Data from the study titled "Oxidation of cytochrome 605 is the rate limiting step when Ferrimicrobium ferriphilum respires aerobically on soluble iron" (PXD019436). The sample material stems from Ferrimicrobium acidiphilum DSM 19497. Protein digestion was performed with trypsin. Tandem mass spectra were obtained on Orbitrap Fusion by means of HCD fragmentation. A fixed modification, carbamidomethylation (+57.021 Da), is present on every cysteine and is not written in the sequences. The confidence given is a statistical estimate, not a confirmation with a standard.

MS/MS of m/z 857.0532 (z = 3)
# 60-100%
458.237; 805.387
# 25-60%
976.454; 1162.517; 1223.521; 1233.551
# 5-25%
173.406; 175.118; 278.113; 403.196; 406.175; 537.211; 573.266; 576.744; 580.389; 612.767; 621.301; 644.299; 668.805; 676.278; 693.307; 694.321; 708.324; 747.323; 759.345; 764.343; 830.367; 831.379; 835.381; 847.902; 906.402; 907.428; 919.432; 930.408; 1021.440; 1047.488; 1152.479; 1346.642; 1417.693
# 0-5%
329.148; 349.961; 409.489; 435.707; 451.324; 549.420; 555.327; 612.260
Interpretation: YNQMGVAAADMALADAGNPSYPADR
Confidence in the match: secure
Modified residues: none; Monoisotopic mass: 2568.1373 Da; Precursor mass error: +0.2 ppm; Matched intensity: 81%; Bond coverage: 20 of 24; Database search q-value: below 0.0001; Protein's organism: Ferrimicrobium acidiphilum
Assigned peaks: 175.118 [y1], 458.237 [y4], 621.301 [y5], 708.324 [y6], 805.387 [y7], 403.196 [y7 2+], 919.432 [y8], 976.454 [y9], 1047.488 [y10], 1162.517 [y11], 1233.551 [y12], 1346.642 [y13], 1417.693 [y14], 278.113 [b2], 406.175 [b3], 537.211 [b4], 693.307 [b6], 764.343 [b7], 835.381 [b8], 906.402 [b9], 1021.440 [b10], 1152.479 [b11], 1223.521 [b12], 930.408 [y19-NH3 2+], 676.278 [b6-NH3], 747.323 [b7-NH3], 329.148 [int AAAD]